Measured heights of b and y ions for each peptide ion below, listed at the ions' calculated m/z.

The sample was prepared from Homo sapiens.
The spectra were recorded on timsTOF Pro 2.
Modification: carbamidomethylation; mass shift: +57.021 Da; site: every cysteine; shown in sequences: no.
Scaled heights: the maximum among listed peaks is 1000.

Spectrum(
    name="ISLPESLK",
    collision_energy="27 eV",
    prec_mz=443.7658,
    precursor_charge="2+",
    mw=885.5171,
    mz=[260.197,347.229,476.271,540.303,573.324,627.335,686.408,773.440],
    h=[252,197,98,260,1000,146,350,540],
    label=["y2","y3","y4","b5","y5","b6","y6","y7"]
)

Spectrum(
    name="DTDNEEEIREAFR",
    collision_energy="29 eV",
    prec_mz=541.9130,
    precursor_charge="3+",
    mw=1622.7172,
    mz=[322.187,396.230,446.152,460.751,522.267,525.272,589.794,646.815,678.368,704.329,754.852],
    h=[195,270,209,333,206,390,259,472,241,1000,167],
    label=["y2","y6^2","b4","y7^2","y4","y8^2","y9^2","y10^2","y5","y11^2","y12^2"]
)

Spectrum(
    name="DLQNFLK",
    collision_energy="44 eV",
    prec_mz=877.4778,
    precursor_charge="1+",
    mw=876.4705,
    mz=[357.177,407.265,471.220,521.308,618.288,649.367,731.372,762.451],
    h=[846,744,564,359,1000,885,436,564],
    label=["b3","y3","b4","y4","b5","y5","b6","y6"]
)

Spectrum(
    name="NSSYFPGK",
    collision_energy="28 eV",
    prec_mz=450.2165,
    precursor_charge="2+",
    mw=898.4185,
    mz=[301.187,448.255,611.319,698.351,785.383],
    h=[1000,132,397,250,304],
    label=["y3","y4","y5","y6","y7"]
)

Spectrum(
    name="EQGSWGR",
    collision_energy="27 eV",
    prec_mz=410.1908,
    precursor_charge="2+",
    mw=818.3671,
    mz=[232.140,402.162,418.220,505.252,562.273,690.332],
    h=[232,214,469,491,1000,155],
    label=["y2","b4","y3","y4","y5","y6"]
)

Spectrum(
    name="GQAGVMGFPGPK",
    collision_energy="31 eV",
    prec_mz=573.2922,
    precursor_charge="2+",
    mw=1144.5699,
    mz=[301.187,398.240,544.255,545.308,602.330,733.370,832.439,889.460,902.419,960.497],
    h=[517,832,275,494,1000,494,753,579,180,854],
    label=["y3","y4","b6","y5","y6","y7","y8","y9","b10","y10"]
)

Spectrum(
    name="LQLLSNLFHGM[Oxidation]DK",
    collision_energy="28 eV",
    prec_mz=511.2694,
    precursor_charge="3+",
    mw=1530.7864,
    mz=[242.150,355.234,466.197,532.745,589.287,603.255,645.829,709.858,750.324,863.408,977.451,1064.483],
    h=[680,268,526,742,103,711,1000,474,454,732,485,516],
    label=["b2","b3","y4","y9^2","y10^2","y5","y11^2","y12^2","y6","y7","y8","y9"]
)

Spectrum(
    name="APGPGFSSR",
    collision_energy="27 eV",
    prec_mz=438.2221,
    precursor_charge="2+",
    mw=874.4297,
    mz=[349.183,496.251,527.261,553.273,650.326,707.347,804.400],
    h=[797,533,583,692,857,1000,286],
    label=["y3","y4","b6","y5","y6","y7","y8"]
)

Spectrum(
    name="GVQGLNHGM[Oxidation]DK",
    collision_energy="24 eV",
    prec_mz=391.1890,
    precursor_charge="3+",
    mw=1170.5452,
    mz=[302.131,359.153,409.175,444.206,466.197,508.235,603.255,717.298,830.383,887.404],
    h=[357,706,674,736,1000,775,644,155,488,744],
    label=["y5^2","y6^2","y3","y8^2","y4","y9^2","y5","y6","y7","y8"]
)

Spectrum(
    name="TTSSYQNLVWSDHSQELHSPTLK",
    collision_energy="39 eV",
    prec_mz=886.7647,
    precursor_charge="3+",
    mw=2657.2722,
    mz=[290.135,377.167,458.297,540.230,545.329,638.836,668.289,682.388,696.349,739.865,760.344,782.332,795.472,832.905,882.439,895.416,924.515,938.981,994.484,996.003,1057.482,1060.032,1141.564,1185.080,1228.596,1256.591,1267.595,1279.120,1391.691],
    h=[504,370,481,652,341,578,526,311,622,852,363,96,363,985,548,452,385,682,593,607,496,1000,696,504,808,74,274,415,355],
    label=["b3","b4","y4","b5","y5","y11^2","b6","y6","y12^2","y13^2","b13^2","b7","y7","y14^2","y15^2","b8","y8","y16^2","b9","y17^2","b18^2","y18^2","y19^2","y20^2","y21^2","b22^2","b11","y22^2","y12"]
)

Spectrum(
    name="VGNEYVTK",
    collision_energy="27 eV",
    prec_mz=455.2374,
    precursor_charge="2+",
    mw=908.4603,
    mz=[248.160,347.229,400.183,510.292,563.246,639.335,662.314,753.378,763.362,810.399],
    h=[229,283,176,488,102,102,65,169,172,1000],
    label=["y2","y3","b4","y4","b5","y5","b6","y6","b7","y7"]
)

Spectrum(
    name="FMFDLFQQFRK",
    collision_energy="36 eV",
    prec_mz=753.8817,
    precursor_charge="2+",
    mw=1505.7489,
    mz=[279.116,450.282,541.212,578.341,654.296,706.399,853.468,966.552,1081.579,1228.647,1360.651],
    h=[753,500,348,558,348,420,500,341,1000,304,94],
    label=["b2","y3","b4","y4","b5","y5","y6","y7","y8","y9","b10"]
)

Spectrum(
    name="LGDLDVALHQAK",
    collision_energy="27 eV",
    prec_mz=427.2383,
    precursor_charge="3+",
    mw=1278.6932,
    mz=[286.140,298.679,334.198,346.208,483.267,497.788,514.251,555.301,596.352,667.389,766.457,797.440,881.484,994.568],
    h=[595,158,614,184,791,240,247,329,1000,437,329,310,399,285],
    label=["b3","y5^2","y6^2","y3","y4","y9^2","b5","y10^2","y5","y6","y7","b8","y8","y9"]
)